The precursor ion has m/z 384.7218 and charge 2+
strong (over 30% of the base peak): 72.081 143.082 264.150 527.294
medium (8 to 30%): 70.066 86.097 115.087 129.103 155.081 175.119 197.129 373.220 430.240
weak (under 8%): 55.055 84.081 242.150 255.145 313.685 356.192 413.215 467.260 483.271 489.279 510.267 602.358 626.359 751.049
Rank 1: AAVPGPTR 99%
Modifications: none
Precursor error: +0.1 ppm
Share of listed intensity explained: 91%
Bond coverage: 5 of 7
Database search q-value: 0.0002
Protein match: Proline/serine-rich coiled-coil protein 1 (Psrc1, Q9D0P7)
Organism: Mus musculus
Observed mass: 767.429 Da
Order not fixed by the main ion series: P6-T7
Fragment assignments: 175.119 y1+, 373.220 y3+, 430.240 y4+, 527.294 y5+, 264.150 y5++, 626.359 y6+, 313.685 y6++, 143.082 b2+, 242.150 b3+, 356.192 y3-NH3+, 413.215 y4-NH3+, 510.267 y5-NH3+, 255.145 y5-H2O++, 115.087 a2+, 155.081 int(PG), 197.129 int(VP), 70.066 imm. P, 72.081 imm. V

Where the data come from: organism=Mus musculus. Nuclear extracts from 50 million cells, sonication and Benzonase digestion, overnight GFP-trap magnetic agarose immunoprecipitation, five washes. Peptides were generated by digestion with trypsin. Instrument: Q Exactive HF-X, HCD.